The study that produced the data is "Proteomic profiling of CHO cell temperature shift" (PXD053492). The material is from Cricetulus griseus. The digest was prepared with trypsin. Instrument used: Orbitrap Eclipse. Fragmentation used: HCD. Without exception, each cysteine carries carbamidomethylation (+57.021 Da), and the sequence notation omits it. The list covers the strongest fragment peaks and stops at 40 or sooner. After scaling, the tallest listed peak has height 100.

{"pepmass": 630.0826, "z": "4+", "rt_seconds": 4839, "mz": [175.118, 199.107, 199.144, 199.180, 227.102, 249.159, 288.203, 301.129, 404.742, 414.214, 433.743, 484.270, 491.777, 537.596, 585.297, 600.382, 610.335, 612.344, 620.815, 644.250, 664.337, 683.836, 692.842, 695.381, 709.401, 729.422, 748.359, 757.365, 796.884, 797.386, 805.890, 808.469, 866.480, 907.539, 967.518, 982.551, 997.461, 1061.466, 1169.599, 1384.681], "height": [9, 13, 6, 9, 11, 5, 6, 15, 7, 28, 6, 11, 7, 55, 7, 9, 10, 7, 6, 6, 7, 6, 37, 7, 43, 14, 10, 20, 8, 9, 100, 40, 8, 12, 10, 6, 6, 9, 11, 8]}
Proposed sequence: YHIPVVVVPEGSASDTHEQAILR, almost certain, 99%
Formula: C112H177N31O35
Explained intensity: 90%
Backbone bonds with an ion: 17 of 22
Residues whose order the peaks leave open: Y1-H2, P4-V5, S14-D15, Q19-I21
Matched peaks: 175.118 y1; 288.203 y2; 600.382 y5; 729.422 y6; 866.480 y7; 433.743 y7^2+; 967.518 y8; 484.270 y8^2+; 1169.599 y10; 585.297 y10^2+; 620.815 y11^2+; 664.337 y12^2+; 1384.681 y13; 692.842 y13^2+; 757.365 y14^2+; 805.890 y15^2+; 537.596 y15^3+; 301.129 b2; 414.214 b3; 610.335 b5; 709.401 b6; 808.469 b7; 404.742 b7^2+; 907.539 b8; 683.836 y13-H2O^2+; 748.359 y14-H2O^2+; 796.884 y15-H2O^2+; 797.386 y15-NH3^2+; 199.107 internal PE-CO; 199.144 internal VV; 227.102 internal PE